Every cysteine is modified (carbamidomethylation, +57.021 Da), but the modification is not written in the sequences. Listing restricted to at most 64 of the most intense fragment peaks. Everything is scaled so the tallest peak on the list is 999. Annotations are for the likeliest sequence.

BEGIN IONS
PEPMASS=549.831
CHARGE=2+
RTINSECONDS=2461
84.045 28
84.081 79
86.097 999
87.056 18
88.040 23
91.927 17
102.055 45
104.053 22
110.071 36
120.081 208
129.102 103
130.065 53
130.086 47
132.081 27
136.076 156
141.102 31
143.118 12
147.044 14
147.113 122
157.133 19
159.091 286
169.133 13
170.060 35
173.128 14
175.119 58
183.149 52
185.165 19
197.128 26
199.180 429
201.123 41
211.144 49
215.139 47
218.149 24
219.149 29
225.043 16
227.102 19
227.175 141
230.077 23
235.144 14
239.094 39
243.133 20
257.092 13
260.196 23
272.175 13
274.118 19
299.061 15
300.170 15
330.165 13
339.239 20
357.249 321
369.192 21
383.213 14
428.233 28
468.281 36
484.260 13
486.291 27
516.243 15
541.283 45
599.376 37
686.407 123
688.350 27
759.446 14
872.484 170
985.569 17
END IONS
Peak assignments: 84.045 [imm E-H2O], 84.081 [imm K-NH3], 86.097 [imm L/I], 102.055 [imm E], 129.102 [y1-H2O], 130.086 [y1-NH3], 147.113 [y1], 159.091 [imm W], 173.128 [internal SL-CO], 183.149 [internal PL-CO], 199.180 [a2], 201.123 [internal SL], 211.144 [internal PL], 215.139 [internal LE-CO], 227.102 [internal EP], 227.175 [b2], 243.133 [internal LE], 260.196 [y2], 272.175 [internal LW-CO], 274.118 [internal WS], 300.170 [internal LW], 330.165 [internal SLE], 339.239 [y3-H2O], 357.249 [y3], 428.233 [y7-NH3^2], 468.281 [y4-H2O], 486.291 [y4], 516.243 [internal WSLE], 599.376 [y5], 686.407 [y6], 872.484 [y7], 985.569 [y8]
Match: LLWSLEPLK (confidence 99%)
PTMs: none | Molecular formula: C54H87N11O13 | Monoisotopic mass: 1097.6485 Da | Explained intensity: 76% | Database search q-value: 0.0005 | Measured neutral mass: 1097.647 Da

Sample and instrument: Recorded for this sample: organism: SEM1b microbial consortium (Ruminiclostridium thermocellum, Coprothermobacter proteolyticus, Methanothermobacter thermautotrophicus and others); material: cells from culture; medium: spruce cellulose medium; time: 13 h. Proteins were digested with trypsin. The mass spectrometer used was Q Exactive, with HCD as the fragmentation method.